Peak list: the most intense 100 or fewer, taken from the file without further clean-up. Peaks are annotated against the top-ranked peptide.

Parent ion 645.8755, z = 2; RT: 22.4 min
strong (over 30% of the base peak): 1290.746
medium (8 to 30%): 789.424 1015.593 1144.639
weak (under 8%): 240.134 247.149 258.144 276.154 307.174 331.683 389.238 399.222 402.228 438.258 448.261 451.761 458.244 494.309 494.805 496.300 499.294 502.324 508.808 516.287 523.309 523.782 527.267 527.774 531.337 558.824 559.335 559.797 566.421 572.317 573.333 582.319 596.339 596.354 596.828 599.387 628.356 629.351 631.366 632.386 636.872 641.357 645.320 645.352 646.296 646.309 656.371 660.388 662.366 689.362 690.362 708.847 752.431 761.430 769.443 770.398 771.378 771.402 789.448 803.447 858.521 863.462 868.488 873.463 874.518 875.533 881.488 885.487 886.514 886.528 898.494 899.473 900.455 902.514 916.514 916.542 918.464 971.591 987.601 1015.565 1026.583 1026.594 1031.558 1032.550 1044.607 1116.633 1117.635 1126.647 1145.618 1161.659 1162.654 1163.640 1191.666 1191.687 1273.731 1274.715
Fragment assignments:
247.149: b2
258.144: y2-H2O
276.154: y2
389.238: y3
451.761: b7++
499.294: b8-H2O++
502.324: y4
531.337: b4
596.339: y9++
631.366: y5
632.386: a5
636.872: prec-H2O++
660.388: b5
761.430: a6
789.424: b6
874.518: a7
885.487: b7-NH3
898.494: y7-H2O
899.473: y7-NH3
902.514: b7
916.514: y7
987.601: a8
1015.593: b8
1026.594: y8-H2O
1044.607: y8
1126.647: b9-H2O
1144.639: b9
1191.687: y9
1290.746: prec
Candidate: VFKREEILEK
P(correct): 0.99
Mods: none
Formula: C59H99N15O17
Calculated monoisotopic mass: 1289.7343 Da
Precursor mass error: +1.6 ppm
Matched intensity: 80%
Cleavages seen: 9 of 9
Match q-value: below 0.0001
Protein: Phosphate regulon transcriptional regulatory protein PhoB (D1631_07740, A0A3M7TE88)
Residues: 175-184
Precursor neutral mass: 1289.736 Da
Residues whose order the peaks leave open: none

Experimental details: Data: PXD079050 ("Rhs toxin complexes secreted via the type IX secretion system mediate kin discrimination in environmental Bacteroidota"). Species of origin: Chryseobacterium nematophagum. The sample: material: culture supernatant (secreted proteins); time: overnight culture; extract: TCA precipitation. Digested with trypsin. Data acquired on timsTOF HT.